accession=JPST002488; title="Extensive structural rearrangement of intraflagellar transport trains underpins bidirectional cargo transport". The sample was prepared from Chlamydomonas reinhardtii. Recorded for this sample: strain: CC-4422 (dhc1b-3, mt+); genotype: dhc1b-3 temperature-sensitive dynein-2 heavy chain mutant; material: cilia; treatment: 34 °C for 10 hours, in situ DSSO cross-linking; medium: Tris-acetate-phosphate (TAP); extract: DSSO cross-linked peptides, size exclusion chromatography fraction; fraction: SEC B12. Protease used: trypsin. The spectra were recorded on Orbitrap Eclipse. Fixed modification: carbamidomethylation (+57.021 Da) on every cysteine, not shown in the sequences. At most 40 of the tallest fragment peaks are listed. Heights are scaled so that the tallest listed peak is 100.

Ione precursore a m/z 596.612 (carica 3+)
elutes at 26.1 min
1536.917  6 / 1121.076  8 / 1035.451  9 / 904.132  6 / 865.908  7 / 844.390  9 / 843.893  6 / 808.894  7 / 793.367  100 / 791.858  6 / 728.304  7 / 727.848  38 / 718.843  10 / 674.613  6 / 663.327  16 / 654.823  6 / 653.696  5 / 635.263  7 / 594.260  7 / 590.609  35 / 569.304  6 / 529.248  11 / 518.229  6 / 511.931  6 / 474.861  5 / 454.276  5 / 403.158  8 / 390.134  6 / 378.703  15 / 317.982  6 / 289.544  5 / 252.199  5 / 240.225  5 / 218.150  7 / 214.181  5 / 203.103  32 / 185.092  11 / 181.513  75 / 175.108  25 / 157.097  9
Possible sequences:
#1 TTMEEVEGARDDHVAK, 0.90
PTMs: none; Calculated mass: 1786.8156 Da; Intensity explained: 57%; Cleavages seen: 7 of 15; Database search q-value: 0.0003; Stretches of unproven order: E5-D11, H13-V14, A15-K16
Peak labels: 793.367 (y14++), 727.848 (y13++), 590.609 (precursor-H2O+++), 203.103 (b2), 175.108 (a2), 663.327 (y12++), 529.248 (y14+++), 185.092 (b2-H2O), 718.843 (y13-H2O++), 844.390 (y15++ isotope), 218.150 (y2), 569.304 (y5), 843.893 (y15++), 390.134 (internal-MEE), 454.276 (y4)